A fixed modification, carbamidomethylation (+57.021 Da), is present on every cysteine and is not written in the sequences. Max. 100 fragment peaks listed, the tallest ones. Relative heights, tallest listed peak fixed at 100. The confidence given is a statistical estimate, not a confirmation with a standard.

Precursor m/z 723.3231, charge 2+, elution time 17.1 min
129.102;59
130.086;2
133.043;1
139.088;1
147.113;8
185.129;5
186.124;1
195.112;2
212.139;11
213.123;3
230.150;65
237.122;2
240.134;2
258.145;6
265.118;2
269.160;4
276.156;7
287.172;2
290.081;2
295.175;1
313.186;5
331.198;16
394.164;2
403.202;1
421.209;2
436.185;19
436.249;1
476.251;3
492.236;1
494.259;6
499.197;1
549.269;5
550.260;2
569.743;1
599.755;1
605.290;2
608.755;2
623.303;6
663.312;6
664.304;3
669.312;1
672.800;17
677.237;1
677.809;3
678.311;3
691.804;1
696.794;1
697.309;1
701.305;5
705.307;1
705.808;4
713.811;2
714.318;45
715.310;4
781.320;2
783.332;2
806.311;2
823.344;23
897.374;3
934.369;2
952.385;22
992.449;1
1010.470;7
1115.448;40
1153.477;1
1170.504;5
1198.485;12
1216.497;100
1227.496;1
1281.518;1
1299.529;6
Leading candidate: TKTYECNICEK
How sure: near certain, 99%
Runners-up: -
Modifications: only the fixed ones
Formula: C59H96N16O22S2
Calculated mass: 1444.6327 Da
Mass error: -0.7 ppm
Measured neutral mass: 1444.632 Da
Annotated peaks:
m/z 1216.497: y9
m/z 230.150: b2
m/z 129.102: y1-H2O
m/z 714.318: parent-H2O^2
m/z 1115.448: y8
m/z 823.344: y6
m/z 952.385: y7
m/z 436.185: y3
m/z 672.800: y10^2
m/z 331.198: b3
m/z 1198.485: y9-H2O
m/z 212.139: b2-H2O
m/z 147.113: y1
m/z 276.156: y2
m/z 1010.470: b8
m/z 623.303: b5
m/z 258.145: y2-H2O
m/z 663.312: y5
m/z 1299.529: b10
m/z 494.259: b4
m/z 313.186: b3-H2O
m/z 549.269: y4
m/z 897.374: b7
m/z 213.123: b2-NH3
m/z 476.251: b4-H2O
m/z 934.369: y7-H2O
m/z 783.332: b6
m/z 237.122: internal-TY-CO
m/z 608.755: y9^2
m/z 130.086: y1-NH3
m/z 290.081: internal-EC
m/z 605.290: b5-H2O
m/z 265.118: internal-TY
m/z 806.311: y6-NH3
m/z 133.043: immonium C(cam)
m/z 1281.518: b10-H2O
m/z 992.449: b8-H2O

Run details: Sample details: run type: standard. Fragmentation by HCD. Material: synthetic peptides.